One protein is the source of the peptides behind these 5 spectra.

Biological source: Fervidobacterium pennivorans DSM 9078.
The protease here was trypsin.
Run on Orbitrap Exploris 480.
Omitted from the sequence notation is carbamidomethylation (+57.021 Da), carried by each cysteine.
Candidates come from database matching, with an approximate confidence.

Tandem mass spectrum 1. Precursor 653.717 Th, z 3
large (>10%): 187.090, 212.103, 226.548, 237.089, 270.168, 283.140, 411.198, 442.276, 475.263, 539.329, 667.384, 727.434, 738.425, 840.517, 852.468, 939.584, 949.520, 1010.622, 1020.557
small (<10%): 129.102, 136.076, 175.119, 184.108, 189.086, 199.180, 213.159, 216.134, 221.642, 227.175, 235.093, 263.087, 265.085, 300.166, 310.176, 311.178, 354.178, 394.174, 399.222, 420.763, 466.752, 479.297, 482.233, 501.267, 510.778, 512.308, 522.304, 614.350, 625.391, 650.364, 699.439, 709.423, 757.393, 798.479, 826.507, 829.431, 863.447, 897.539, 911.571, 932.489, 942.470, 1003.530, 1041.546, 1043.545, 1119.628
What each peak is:
y1	175.119
y4	442.276
y4++	221.642
y5	539.329
y5++	270.168
y6	667.384
y7	738.425
y8	852.468
y9	949.520
y9++	475.263
y10	1020.557
y10++	510.778
y11	1119.628
b2	216.134
b5	501.267
b6	614.350
b7	727.434
b8	840.517
b8++	420.763
b9	939.584
b10	1010.622
y5-NH3	522.304
y6-NH3	650.364
y9-NH3	932.489
y9-NH3++	466.752
y10-NH3	1003.530
b7-H2O	709.423
a7	699.439
int. PN-CO	184.108
int. LI-CO	199.180
int. PN	212.103
int. LV	213.159
int. LI	227.175
int. APN	283.140
int. APNA	354.178
int. GLDL	399.222
int. PNAQ	411.198
Candidate sequences:
1. SKGLDLILVAPNAQPPVAR (prob. 0.99)

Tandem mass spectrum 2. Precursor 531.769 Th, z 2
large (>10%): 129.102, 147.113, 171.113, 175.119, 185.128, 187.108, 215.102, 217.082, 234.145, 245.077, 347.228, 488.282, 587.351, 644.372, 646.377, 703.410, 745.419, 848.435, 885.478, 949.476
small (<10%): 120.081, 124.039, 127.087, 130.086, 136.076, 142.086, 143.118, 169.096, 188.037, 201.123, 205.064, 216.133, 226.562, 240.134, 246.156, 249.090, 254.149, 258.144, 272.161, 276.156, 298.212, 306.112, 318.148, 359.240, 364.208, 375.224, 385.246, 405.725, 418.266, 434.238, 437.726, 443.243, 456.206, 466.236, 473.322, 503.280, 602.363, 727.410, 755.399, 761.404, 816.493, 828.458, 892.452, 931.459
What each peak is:
y1	147.113
y2	276.156
y3	375.224
y6	646.377
y7	761.404
y8	848.435
b2	215.102
y1-H2O	129.102
y1-NH3	130.086
y2-H2O	258.144
a2	187.108
int. IGT-H2O	254.149
int. IGT	272.161
Candidate sequences:
1. DVSDIGTVEK (prob. 0.99)
Apparently also in the isolation window: IGM(ox)TGVELAR (2+, m/z 531.78): b2 171.113, y1 175.119, y2 246.156, b3 318.148, y3 359.240, y4 488.282, y5 587.351, y6 644.372, y7 745.419, y8 892.452, y9 949.476

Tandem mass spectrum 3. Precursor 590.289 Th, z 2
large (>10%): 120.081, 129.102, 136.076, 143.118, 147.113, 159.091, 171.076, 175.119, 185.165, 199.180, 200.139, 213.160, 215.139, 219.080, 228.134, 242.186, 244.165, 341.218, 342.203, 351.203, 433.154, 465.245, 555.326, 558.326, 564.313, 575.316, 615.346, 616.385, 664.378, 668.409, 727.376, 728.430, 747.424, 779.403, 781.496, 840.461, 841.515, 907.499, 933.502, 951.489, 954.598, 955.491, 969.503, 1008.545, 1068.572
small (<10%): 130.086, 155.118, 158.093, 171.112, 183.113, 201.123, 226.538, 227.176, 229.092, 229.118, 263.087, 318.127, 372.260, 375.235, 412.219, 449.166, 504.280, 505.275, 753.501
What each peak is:
y1	147.113
y2	244.165
y3	372.260
y5	616.385
y6	747.424
y7	933.502
b3	433.154
y1-H2O	129.102
y1-NH3	130.086
a2	219.080
immonium W	159.091
Candidate sequences:
1. DMWMMLKPK (prob. 0.99)

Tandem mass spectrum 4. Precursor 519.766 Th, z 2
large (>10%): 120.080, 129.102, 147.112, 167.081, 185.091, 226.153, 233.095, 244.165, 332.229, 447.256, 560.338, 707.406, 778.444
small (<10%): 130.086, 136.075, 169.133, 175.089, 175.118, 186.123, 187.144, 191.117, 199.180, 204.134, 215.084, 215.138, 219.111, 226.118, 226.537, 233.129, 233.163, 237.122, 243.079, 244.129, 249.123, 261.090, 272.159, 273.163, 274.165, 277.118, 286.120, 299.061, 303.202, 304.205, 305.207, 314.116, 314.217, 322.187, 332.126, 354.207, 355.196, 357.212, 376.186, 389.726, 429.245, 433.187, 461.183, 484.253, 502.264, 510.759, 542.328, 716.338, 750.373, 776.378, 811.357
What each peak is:
y1	147.112
y2	204.134
y3	332.229
y4	447.256
y5	560.338
y6	707.406
y6++	354.207
y7	778.444
y7++	389.726
b2	261.090
b3	332.126
y1-H2O	129.102
y1-NH3	130.086
y2-H2O	186.123
y3-H2O	314.217
y4-H2O	429.245
y5-H2O	542.328
y5-NH3++	272.159
b2-H2O	243.079
b3-H2O	314.116
b4-H2O	461.183
a2	233.095
prec-H2O++	510.759
int. IDK	357.212
int. FID	376.186
immonium F	120.080
Candidate sequences:
1. EMAFIDKGK (prob. 0.99)

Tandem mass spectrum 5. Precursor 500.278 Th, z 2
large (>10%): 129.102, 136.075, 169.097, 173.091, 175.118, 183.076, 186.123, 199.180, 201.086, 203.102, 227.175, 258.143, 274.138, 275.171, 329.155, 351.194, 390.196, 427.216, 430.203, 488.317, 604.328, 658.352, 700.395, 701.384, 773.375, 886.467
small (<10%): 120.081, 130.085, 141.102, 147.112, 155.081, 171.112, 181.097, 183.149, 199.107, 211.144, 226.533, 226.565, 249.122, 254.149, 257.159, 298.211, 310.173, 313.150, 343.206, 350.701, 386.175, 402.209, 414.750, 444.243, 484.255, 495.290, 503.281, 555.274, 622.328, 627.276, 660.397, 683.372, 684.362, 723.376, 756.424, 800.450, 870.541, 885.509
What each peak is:
y1	147.112
y2	310.173
y4	495.290
y5	658.352
y6	773.375
y7	886.467
b2	227.175
b7++	427.216
y1-H2O	129.102
y1-NH3	130.085
a2	199.180
immonium Y	136.075
Candidate sequences:
1. ILDYGKYK (prob. 0.99)

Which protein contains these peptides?
Translation initiation factor IF-3 (infC, H9UA51).

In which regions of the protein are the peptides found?
SKGLDLILVAPNAQPPVAR (23-41), ILDYGKYK (42-49), EMAFIDKGK (109-117), DVSDIGTVEK (126-135), DMWMMLKPK (143-151).

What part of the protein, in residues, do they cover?
They cover 36% of the protein, 55 of its 153 residues.